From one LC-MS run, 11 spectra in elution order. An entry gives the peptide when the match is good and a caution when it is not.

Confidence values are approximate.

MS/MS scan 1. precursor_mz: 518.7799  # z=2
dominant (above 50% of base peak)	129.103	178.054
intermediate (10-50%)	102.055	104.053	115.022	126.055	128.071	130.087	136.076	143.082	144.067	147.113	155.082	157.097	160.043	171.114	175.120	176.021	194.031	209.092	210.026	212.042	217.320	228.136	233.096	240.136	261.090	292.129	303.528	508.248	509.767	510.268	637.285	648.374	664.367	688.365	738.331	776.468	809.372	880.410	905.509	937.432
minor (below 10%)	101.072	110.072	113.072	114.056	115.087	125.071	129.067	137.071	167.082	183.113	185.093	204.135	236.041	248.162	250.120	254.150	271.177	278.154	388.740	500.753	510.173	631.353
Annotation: imm. Q 101.07; imm. E 102.06; imm. M 104.05; y1-H2O 129.10; y1-NH3 130.09; imm. Y 136.08; y1 147.11; a2 233.10; b2 261.09; y6²⁺ 388.74; precursor-NH3²⁺ 510.27; y5-NH3 631.35; y5 648.37; y6 776.47; y7 905.51
Possible identities:
#1 MEKPLYQK (0.70)

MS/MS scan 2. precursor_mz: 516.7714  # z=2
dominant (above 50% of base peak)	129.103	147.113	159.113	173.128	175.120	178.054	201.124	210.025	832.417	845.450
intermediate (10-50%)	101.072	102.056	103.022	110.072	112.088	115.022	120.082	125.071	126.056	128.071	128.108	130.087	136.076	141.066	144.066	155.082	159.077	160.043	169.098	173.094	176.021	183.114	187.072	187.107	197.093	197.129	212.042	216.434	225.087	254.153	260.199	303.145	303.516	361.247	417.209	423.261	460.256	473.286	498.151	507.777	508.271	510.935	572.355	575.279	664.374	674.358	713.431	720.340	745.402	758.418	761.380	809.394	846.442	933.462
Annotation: imm. R-NH3 112.09; a2 173.13; y1 175.12; b2-H2O 183.11; b2 201.12; b3-H2O 254.15; y4 460.26; y5 575.28; y7 761.38; y8 832.42; y9 933.46
Possible identities:
#1 VTASVDAVDR (0.98)
Order not fixed by the main ion series: S4-V5, A7-D9

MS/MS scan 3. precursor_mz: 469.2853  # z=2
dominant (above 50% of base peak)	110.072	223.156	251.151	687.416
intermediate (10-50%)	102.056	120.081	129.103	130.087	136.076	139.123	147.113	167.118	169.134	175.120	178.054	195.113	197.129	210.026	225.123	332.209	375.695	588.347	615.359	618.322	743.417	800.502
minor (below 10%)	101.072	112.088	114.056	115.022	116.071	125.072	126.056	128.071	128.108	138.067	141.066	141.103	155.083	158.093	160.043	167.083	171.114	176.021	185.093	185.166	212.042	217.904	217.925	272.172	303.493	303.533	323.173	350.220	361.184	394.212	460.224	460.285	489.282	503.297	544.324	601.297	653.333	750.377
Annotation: no assignments
Possible identities: unknown

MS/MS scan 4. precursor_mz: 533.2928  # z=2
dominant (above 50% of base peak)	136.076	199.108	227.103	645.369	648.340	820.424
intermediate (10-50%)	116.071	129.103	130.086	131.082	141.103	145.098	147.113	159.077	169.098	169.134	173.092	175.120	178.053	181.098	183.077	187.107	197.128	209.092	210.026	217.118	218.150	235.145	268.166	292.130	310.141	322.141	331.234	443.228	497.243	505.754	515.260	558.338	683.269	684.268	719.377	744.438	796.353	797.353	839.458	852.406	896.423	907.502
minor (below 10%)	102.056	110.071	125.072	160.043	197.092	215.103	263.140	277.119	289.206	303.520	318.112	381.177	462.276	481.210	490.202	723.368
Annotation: no assignments
Possible identities: no peptide assigned

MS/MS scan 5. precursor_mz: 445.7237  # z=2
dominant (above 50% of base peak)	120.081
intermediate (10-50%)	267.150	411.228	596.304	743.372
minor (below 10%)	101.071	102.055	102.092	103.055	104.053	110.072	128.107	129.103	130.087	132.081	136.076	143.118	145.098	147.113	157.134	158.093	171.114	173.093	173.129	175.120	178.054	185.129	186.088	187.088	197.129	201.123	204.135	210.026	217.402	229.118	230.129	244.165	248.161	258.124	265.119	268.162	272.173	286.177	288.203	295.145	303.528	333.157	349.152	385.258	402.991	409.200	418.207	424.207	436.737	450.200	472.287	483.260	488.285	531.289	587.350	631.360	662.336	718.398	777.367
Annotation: imm. Q 101.07; imm. F 120.08; y1-H2O 129.10; y1-NH3 130.09; imm. Y 136.08; y1 147.11; internal GQ-CO 158.09; internal GQ 186.09; y2 248.16; internal YT 265.12; a2 267.15; b2 295.15; internal FGQ 333.16; internal GQY 349.15; y3 411.23; internal GQYT 450.20; y5 596.30; y6 743.37
Possible identities:
#1 FFGQYTK (0.80)

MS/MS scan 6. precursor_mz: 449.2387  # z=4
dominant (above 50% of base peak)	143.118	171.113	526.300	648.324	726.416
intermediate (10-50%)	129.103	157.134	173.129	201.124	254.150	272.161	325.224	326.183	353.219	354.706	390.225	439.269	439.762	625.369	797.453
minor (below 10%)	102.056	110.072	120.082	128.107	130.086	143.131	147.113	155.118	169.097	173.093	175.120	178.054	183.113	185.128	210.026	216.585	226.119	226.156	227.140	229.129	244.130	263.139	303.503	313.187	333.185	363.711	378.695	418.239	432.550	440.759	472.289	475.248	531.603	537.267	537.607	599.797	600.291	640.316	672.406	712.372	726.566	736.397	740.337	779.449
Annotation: imm. E 102.06; imm. F 120.08; a2 157.13; y1 175.12; b2 185.13; y5²⁺ 378.70; y10³⁺ 432.55; y11³⁺ 475.25; y13³⁺ 537.27; y9²⁺ 599.80; y10²⁺ 648.32; y11²⁺ 712.37
Possible identities:
#1 AIADKPAEIEDRFYR (0.40)

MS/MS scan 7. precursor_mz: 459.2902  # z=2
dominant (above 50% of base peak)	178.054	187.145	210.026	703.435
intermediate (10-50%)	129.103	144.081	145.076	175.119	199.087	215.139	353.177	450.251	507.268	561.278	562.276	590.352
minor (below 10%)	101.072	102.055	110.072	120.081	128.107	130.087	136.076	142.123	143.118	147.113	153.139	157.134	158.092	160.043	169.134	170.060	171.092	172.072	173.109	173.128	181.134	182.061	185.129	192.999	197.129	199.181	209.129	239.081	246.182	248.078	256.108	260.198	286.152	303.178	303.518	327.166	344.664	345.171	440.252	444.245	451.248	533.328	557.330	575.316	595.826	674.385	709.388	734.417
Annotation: y1-H2O 129.10; y1-NH3 130.09; y1 147.11; a2 187.15; b2-H2O 197.13; b2 215.14; y2 246.18; y5 533.33; y6 590.35; y7 703.44
Possible identities:
#1 TIIGSSLVK (0.85)
Order not fixed by the main ion series: T1-I2, S5-L7

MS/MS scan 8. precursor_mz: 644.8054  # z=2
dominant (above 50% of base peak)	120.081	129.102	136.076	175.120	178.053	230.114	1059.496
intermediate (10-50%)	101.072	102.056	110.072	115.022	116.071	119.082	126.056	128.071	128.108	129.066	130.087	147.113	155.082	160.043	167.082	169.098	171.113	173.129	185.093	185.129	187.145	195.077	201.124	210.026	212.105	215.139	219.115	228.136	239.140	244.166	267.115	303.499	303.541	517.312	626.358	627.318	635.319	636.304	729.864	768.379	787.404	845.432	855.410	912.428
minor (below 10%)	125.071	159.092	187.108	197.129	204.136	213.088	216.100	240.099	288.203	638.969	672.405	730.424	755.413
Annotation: imm. Q 101.07; imm. E 102.06; imm. F 120.08; imm. Y 136.08; y1 175.12; b2-H2O 212.11; b2-NH3 213.09; b2 230.11; y6 768.38; y7 855.41; y8 912.43; y9 1059.50
Possible identities:
#1 TQFGSYEAVMR (0.95)
Order not fixed by the main ion series: T1-Q2, Y6-M10

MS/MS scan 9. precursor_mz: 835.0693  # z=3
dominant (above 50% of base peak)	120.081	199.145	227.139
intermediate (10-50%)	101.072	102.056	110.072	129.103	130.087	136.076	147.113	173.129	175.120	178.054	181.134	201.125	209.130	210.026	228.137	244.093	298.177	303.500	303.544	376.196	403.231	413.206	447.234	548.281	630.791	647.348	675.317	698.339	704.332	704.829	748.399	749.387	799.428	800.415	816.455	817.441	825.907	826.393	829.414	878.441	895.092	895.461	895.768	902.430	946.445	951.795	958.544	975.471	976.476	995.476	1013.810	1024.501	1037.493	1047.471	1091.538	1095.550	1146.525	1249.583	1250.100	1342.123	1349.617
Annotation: no assignments
Possible identities: none found

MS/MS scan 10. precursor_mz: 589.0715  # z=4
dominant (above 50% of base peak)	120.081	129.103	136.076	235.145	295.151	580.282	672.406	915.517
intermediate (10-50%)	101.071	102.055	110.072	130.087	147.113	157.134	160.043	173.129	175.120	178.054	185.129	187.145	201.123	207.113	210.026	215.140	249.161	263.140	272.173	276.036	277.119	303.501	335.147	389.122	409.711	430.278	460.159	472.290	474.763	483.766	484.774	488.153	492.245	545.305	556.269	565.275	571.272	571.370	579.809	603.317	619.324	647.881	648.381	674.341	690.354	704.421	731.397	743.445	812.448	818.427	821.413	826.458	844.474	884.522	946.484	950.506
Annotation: imm. E 102.06; imm. H 110.07; y1-H2O 129.10; y1-NH3 130.09; imm. Y 136.08; y1 147.11; a2 157.13; b2 185.13; y6²⁺ 295.15; y5 492.25; b12²⁺ 647.88; b12²⁺ 13C 648.38; b13²⁺ 704.42
Possible identities:
#1 IALKLDALGVHYIEGGNPGSNSK (0.85)
Order not fixed by the main ion series: I1-A2, L3-Y12, E14-N17, G19-S22

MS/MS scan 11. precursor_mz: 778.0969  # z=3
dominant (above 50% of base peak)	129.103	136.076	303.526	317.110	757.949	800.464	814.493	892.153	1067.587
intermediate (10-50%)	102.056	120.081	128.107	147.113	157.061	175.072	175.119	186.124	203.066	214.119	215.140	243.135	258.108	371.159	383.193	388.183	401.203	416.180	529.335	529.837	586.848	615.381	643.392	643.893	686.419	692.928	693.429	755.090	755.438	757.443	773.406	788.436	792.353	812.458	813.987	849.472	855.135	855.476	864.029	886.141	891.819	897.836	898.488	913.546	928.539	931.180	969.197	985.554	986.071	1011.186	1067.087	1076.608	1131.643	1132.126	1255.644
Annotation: no assignments
Possible identities: no reliable match

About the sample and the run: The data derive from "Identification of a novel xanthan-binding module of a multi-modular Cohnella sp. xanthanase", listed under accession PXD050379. Species of origin: Cohnella sp. A xanthan-degrading Cohnella sp. isolate from spoiled food thickener was grown on LB, glucose mineral medium or xanthan mineral medium. Culture supernatant secretomes (three biological replicates per medium) were compared by label-free proteomics to find xanthan-induced enzymes, leading to the xanthanase CspXan9 and its novel CBM66 xanthan-binding module. Recorded for this sample: strain: 56 VKM B-36720; genome: JAZDQE000000000; material: culture supernatant (secretome); extract: in-gel tryptic digest. Protease for the digest: trypsin. Spectra were recorded on Q Exactive HF using HCD fragmentation.